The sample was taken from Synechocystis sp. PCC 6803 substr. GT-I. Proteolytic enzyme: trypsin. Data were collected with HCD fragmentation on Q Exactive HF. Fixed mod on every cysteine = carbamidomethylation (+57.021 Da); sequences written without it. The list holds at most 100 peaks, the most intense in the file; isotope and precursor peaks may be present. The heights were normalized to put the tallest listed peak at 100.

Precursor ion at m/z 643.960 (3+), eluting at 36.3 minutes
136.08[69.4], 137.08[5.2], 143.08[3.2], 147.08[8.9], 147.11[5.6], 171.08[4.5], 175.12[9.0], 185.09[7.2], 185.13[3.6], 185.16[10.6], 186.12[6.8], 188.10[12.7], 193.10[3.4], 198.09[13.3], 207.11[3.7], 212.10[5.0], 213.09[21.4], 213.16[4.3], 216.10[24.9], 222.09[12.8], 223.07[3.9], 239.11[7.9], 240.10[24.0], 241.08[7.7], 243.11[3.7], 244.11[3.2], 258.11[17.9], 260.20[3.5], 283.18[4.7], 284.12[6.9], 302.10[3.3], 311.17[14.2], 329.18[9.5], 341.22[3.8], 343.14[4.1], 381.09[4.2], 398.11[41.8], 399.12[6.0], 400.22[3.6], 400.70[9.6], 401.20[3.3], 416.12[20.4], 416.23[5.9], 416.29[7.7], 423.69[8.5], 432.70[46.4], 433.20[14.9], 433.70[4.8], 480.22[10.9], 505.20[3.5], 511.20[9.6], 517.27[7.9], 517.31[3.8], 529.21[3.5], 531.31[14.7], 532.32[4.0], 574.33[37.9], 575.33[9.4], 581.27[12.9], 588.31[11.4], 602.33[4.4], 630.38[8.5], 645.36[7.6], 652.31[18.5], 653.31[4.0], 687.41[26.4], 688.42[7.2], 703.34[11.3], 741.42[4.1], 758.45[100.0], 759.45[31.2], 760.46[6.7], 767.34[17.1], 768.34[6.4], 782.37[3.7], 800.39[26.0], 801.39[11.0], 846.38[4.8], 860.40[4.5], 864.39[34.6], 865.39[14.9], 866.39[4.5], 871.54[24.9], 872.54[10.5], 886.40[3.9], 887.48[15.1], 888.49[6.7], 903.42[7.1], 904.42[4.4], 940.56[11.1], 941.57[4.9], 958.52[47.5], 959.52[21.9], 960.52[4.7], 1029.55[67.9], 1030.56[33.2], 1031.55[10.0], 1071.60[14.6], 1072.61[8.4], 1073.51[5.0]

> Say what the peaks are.
y1 +R = 175.12; y3²⁺ +TM(ox) = 212.10; y4 +G = 480.22; y5 +T = 581.27; y6 +A = 652.31; y7 +D = 767.34; y8 +P = 864.39; y8²⁺ = 432.70; b2 +VI = 213.16; b3 +Q = 341.22; b5 +NF = 602.33; b8 +DEG = 903.42; y4-CH4SO = 416.23; y5-CH4SO = 517.27; y6-CH4SO = 588.31; y7-CH4SO = 703.34; y8-CH4SO = 800.39; y8-H2O = 846.38; y8-CH4SO²⁺ = 400.70; y8-H2O²⁺ = 423.69; b8-NH3 = 886.40; a2 = 185.16; a5 = 574.33; PDA internal = 284.12; DEG internal = 302.10; QNFD internal = 505.20; imm Y = 136.08; imm Y iso1 = 137.08; y8-CH4SO²⁺ iso1 = 401.20; y8²⁺ iso1 = 433.20; y8²⁺ iso2 = 433.70; a5 iso1 = 575.33; y6 iso1 = 653.31; y7 iso1 = 768.34; y8-CH4SO iso1 = 801.39; y8 iso1 = 865.39; y8 iso2 = 866.39; b8 iso1 = 904.42

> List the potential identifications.
VIQNFDEGYPDATGTM(ox)R
How sure: 0.99
Next best: none

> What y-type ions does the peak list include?
y1, y3, y4, y5, y6, y7 and y8.